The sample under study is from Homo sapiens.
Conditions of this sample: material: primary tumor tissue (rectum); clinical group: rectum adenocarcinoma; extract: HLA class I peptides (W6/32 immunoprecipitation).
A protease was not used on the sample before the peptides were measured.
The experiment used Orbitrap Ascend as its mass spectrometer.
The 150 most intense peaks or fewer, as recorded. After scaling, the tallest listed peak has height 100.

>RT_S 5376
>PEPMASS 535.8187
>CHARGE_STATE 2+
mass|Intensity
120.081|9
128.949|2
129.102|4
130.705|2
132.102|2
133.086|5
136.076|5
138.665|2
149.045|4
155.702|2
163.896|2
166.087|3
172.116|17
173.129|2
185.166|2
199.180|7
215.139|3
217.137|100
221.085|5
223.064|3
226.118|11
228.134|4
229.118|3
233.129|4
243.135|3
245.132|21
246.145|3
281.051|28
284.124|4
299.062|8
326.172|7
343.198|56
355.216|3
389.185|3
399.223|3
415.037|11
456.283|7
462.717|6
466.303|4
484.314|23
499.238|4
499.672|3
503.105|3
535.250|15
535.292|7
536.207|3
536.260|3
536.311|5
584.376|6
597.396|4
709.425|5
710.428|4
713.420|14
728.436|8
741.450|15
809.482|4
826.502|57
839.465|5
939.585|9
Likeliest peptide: MLLEKLPQV
Estimated probability: 0.99
Molecular formula: C49H87N11O13S; Calculated mass: 1069.6206 Da; Intensity explained: 60%; Organism: Homo sapiens; Measured neutral mass: 1069.623 Da; Order not shown by the fragments: Q8-V9
Peak assignments: LE-CO internal = 215.139 | a2 = 217.137 | PQ internal = 226.118 | y2-H2O = 228.134 | y2-NH3 = 229.118 | LE internal = 243.135 | b2 = 245.132 | y2 = 246.145 | y3-NH3 = 326.172 | y3 = 343.198 | y4 = 456.283 | LLEK internal = 484.314 | y5 = 584.376 | y6 = 713.420 | b6 = 728.436 | y7-NH3 = 809.482 | y7 = 826.502 | y8 = 939.585